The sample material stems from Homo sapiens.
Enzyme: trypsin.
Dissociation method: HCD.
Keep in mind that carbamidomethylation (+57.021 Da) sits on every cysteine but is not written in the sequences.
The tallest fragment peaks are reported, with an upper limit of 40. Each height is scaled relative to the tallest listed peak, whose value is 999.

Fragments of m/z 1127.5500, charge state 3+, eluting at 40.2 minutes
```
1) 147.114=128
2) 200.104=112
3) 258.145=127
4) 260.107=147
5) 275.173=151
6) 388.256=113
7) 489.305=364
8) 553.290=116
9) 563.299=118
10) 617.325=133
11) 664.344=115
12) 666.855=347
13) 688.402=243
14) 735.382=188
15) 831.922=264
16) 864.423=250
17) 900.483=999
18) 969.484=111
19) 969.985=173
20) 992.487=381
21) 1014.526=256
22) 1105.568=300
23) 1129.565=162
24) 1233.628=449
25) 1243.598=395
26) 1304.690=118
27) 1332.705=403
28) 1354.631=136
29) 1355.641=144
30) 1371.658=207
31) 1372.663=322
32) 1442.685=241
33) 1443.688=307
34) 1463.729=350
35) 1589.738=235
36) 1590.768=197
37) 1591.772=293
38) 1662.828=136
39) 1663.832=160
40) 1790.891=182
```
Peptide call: ARTSFTAEQLQVMQAQFAQDNNPDAQTLQK via the M+1 peak
ID confidence: more likely than not
Precursor neutral mass: 3379.628 Da (M+1 peak)
Matched peaks:
ion	m/z
y1	147.11
b4-17(2+)	200.10
y2-17	258.15
internal-MQ	260.11
y2	275.17
y3	388.26
y4	489.31
b10(2+)	553.29
b5	563.30
b11(2+)	617.33
b6	664.34
b12(2+)	666.86
y6	688.40
b7	735.38
b15(2+)	831.92
b8	864.42
y8	900.48
b17(2+)	969.48
b17(2+) M+1	969.99
b9	992.49
y9	1014.53
b10	1105.57
b11	1233.63
y11	1243.60
b12	1332.71
y12-17	1354.63
y12-17 M+1	1355.64
y12	1371.66
y12 M+1	1372.66
y13	1442.69
y13 M+1	1443.69
b13	1463.73
b15	1662.83
b15 M+1	1663.83
b16	1790.89